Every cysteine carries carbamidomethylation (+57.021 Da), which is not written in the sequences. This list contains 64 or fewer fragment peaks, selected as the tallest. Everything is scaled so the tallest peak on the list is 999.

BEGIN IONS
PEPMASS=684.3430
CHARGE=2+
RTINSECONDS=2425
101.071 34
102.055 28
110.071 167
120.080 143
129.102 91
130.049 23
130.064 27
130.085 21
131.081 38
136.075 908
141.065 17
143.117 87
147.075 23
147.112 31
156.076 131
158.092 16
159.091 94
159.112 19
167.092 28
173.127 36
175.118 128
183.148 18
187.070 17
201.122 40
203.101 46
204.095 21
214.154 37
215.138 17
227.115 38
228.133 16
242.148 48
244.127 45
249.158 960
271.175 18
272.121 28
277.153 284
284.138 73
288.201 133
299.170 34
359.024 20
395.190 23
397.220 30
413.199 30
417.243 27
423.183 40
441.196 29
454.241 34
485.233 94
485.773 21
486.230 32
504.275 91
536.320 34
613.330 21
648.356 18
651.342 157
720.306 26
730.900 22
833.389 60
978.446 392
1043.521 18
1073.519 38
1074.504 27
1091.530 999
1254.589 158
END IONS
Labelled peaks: 175.118 is y1+ +R; 288.201 is y2+ +L; 417.243 is y3+ +E; 504.275 is y4+ +S; 651.342 is y5+ +F; 978.446 is y8+ +N(-17.03)ET; 1091.530 is y9+ +L; 1254.589 is y10+ +Y; 277.153 is b2+ +LY; 158.092 is y1-NH3+; 271.175 is y2-NH3+; 1073.519 is y9-H2O+; 1074.504 is y9-NH3+; 249.158 is a2+; 441.196 is internal LN(-17.03)ET; 102.055 is imm(E); 120.080 is imm(F); 136.075 is imm(Y)
First choice: LYLN(-17.03)ETFSELR [moderate, 70%]; else anything else [very weak, 30%]

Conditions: The analysed material came from Homo sapiens. Conditions of this sample: strain: HepG2; material: cell lysate; genotype: stable expression of FLAG-tagged CAD; treatment: pull-down with bait FLAG-CAD; extract: anti-FLAG M2 affinity purification, on-bead tryptic digest. Peptides were produced with trypsin as the protease. Instrument and fragmentation method: Q Exactive, HCD.